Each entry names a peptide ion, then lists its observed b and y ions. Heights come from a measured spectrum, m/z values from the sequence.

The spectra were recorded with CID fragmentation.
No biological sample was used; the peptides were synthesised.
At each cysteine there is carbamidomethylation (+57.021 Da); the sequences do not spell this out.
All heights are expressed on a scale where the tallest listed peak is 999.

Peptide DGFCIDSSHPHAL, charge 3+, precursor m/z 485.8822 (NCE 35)
173.0557;22 <b2>
203.1390;19 <y2>
219.1290;5 <y4 2+>
287.6584;19 <y5 2+>
320.1241;113 <b3>
331.1745;24 <y6 2+>
340.1979;22 <y3>
374.6905;99 <y7 2+>
432.2039;496 <y8 2+>
437.2507;108 <y4>
480.1548;8 <b4>
488.7460;49 <y9 2+>
510.1980;14 <b9 2+>
558.7244;16 <b10 2+>
568.7613;999 <y10 2+>
574.3096;24 <y5>
593.2388;28 <b5>
627.2538;52 <b11 2+>
642.2955;406 <y11 2+>
661.3416;36 <y6>
662.7724;96 <b12 2+>
670.8062;27 <y12 2+>
708.2657;17 <b6>
748.3737;32 <y7>
795.2978;3 <b7>
863.4006;33 <y8>
882.3298;3 <b8>
976.4847;3 <y9>
1019.3887;1 <b9>
1136.5153;1 <y10>

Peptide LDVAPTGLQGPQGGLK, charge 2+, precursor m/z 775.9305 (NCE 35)
229.1183;6 <b2>
260.1969;5 <y2>
317.2183;10 <y3>
328.1867;112 <b3>
374.2398;35 <y4>
399.2238;165 <b4>
496.2766;12 <b5>
528.2958;8 <y11 2+>
576.8222;973 <y12 2+>
597.3243;41 <b6>
599.3511;87 <y6>
612.3408;357 <y13 2+>
654.3457;28 <b7>
656.3726;377 <y7>
661.8750;112 <y14 2+>
719.3884;4 <y15 2+>
767.4298;279 <b8>
784.4312;62 <y8>
895.4883;219 <b9>
897.5153;58 <y9>
952.5098;46 <b10>
954.5367;122 <y10>
1055.5844;49 <y11>
1152.6372;999 <y12>
1177.6212;36 <b12>
1223.6743;71 <y13>
1234.6426;13 <b13>
1291.6641;12 <b14>
1322.7427;2 <y14>
1404.7482;55 <b15>

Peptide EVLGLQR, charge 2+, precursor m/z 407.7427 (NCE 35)
175.1190;162 <y1>
229.1183;136 <b2>
237.1452;2 <y4 2+>
293.6872;999 <y5 2+>
303.1775;863 <y2>
342.2024;61 <b3>
343.2214;4 <y6 2+>
416.2616;185 <y3>
473.2831;969 <y4>
512.3079;20 <b5>
586.3671;359 <y5>
640.3665;16 <b6>
685.4355;2 <y6>